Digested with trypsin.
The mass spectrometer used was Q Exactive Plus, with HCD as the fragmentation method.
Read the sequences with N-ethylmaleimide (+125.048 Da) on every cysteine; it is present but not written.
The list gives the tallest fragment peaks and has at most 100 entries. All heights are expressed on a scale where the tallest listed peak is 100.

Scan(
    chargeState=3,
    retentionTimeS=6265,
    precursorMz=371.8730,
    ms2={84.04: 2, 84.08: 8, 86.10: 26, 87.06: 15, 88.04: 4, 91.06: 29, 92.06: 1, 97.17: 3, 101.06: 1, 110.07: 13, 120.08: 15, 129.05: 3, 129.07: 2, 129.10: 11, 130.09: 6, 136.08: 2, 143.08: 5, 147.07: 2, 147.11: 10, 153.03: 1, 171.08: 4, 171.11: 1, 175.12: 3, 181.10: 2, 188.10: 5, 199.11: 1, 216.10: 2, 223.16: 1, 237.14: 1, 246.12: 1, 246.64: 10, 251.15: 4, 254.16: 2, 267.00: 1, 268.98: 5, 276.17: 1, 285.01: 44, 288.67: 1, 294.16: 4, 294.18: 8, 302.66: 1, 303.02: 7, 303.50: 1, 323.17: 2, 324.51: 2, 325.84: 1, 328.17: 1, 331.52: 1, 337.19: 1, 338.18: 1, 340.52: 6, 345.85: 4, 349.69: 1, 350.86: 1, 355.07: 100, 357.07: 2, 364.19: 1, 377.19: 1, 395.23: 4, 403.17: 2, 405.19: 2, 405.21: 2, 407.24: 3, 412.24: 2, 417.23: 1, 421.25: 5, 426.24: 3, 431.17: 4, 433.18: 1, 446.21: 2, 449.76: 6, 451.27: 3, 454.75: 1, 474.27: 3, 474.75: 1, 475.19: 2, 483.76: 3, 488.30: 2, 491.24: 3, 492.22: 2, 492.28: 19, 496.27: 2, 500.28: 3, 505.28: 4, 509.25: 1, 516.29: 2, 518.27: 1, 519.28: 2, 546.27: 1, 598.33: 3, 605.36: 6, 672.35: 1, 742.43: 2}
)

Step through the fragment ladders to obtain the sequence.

The precursor, m/z 371.8730 with charge state 3+, has neutral mass 1112.597 Da.

y-ion series, C-terminus onward, starting at 19.018 (water plus a proton):
y1 147.11: +128.09 = K
y2 294.18: +147.07 = F
y3 395.23: +101.05 = T
y4 492.28: +97.05 = P
y5 605.36: +113.08 = L/I
y6 742.43: +137.07 = H
From the end of the y ladder to the whole peptide (MH+): 371.17 = a gap, left open

For the b series, read from the N-terminus and start from a proton (1.007):
b2 216.10: +215.09 = possibly N + T, or Q + S
b? 509.25: +293.15 = possibly H + R

Joining the ladders at b 216.10 and y 742.43: 156.08 = possibly R, or G + V

Putting the steps together: [215.09][156.08]HLPTFK. This is not a full sequence. Leu and Ile weigh the same, so both are written L.

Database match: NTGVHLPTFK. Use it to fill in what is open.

215.09: NT, 215.091 by calculation
156.08: GV, 156.090 by calculation
The whole peptide comes to 1112.598 Da, against 1112.597 measured.

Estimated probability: 0.99
Peak annotations:
84.08: immonium K-NH3
86.10: immonium L/I
87.06: a(1)
110.07: immonium H
120.08: immonium F
129.10: y(1)-H2O
130.09: y(1)-NH3
147.11: y(1)
188.10: a(2)
216.10: b(2)
246.12: b(5)-H2O^2+
246.64: y(4)^2+
276.17: y(2)-H2O
294.16: int(GVH)
294.18: y(2)
302.66: b(6)-H2O^2+
395.23: y(3)
407.24: int(GVHL)
412.24: y(7)-H2O^2+
421.25: y(7)^2+
449.76: y(8)^2+
474.27: y(4)-H2O
491.24: b(5)-H2O
492.22: b(5)-NH3
492.28: y(4)
500.28: y(9)^2+
509.25: b(5)
605.36: y(5)
742.43: y(6)